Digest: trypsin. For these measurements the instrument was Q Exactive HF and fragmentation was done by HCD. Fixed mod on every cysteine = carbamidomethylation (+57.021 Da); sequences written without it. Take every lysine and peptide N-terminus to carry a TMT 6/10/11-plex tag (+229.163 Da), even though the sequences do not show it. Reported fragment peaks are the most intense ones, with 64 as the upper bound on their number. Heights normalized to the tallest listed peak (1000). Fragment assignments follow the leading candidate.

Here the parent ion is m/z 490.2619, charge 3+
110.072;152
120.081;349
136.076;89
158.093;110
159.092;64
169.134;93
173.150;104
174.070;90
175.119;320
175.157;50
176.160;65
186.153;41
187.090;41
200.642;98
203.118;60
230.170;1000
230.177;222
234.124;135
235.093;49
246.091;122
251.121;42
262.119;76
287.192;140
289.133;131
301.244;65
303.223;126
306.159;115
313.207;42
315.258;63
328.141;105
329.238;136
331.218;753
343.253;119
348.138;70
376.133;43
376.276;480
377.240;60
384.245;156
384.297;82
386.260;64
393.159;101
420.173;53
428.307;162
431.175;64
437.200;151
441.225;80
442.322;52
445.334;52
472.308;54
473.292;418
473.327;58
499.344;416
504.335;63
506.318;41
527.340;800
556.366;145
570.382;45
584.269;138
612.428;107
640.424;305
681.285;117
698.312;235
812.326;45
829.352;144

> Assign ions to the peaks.
175.12 = y1 | 306.16 = y2 | 437.20 = y3 | 584.27 = y4 | 698.31 = y5 | 829.35 = y6 | 331.22 = b1 | 527.34 = b3 | 640.42 = b4 | 158.09 = y1-NH3 | 289.13 = y2-NH3 | 420.17 = y3-NH3 | 681.29 = y5-NH3 | 812.33 = y6-NH3 | 303.22 = a1 | 499.34 = a3 | 612.43 = a4 | 234.12 = int. NF-CO | 246.09 = int. MN | 262.12 = int. NF | 393.16 = int. MNF | 120.08 = immonium F | 230.17 = intact tag

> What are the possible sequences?
  TPVLMNFMMR | 99%

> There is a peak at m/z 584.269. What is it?
The ion observed at m/z 584.269 is y4. It represents the last 4 residues (FMMR), charge 1+.